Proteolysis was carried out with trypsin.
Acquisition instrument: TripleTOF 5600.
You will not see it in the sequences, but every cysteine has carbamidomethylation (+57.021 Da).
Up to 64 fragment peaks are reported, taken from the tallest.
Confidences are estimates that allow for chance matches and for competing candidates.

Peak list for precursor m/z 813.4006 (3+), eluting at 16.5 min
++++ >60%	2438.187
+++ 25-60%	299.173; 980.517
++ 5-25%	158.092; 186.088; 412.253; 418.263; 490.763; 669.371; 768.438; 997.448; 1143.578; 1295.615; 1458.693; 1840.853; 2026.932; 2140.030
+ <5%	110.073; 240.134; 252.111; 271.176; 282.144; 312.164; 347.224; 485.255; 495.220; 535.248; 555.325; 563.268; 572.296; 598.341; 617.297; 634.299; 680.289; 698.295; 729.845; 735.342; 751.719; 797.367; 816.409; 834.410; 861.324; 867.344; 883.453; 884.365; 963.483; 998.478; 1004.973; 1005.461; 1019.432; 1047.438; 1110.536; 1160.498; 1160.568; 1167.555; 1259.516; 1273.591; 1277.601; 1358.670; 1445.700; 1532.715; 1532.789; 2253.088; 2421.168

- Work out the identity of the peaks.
  110.073 [immonium H] | 158.092 [a2] | 186.088 [b2] | 252.111 [internal-NH] | 271.176 [a3] | 282.144 [b3-NH3] | 299.173 [b3] | 347.224 [y3] | 412.253 [b4] | 418.263 [y4] | 490.763 [y9++] | 555.325 [y5] | 572.296 [y10++] | 598.341 [b5] | 634.299 [internal-PDVNHA] | 669.371 [y6] | 729.845 [b13++] | 768.438 [y7] | 883.453 [y8] | 963.483 [y9-NH3] | 980.517 [y9] | 1004.973 [y18-H2O++] | 1005.461 [y18-NH3++] | 1143.578 [y10] | 1167.555 [b11] | 1277.601 [b12-H2O] | 1295.615 [b12] | 1358.670 [y12] | 1445.700 [y13] | 1458.693 [b13] | 1532.715 [y14] | 1840.853 [y17] | 2026.932 [y18] | 2140.030 [y19] | 2253.088 [y20] | 2438.187 [p]

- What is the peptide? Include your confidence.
  NAIIWGNHSSSQYPDVNHATVK (high, 99%)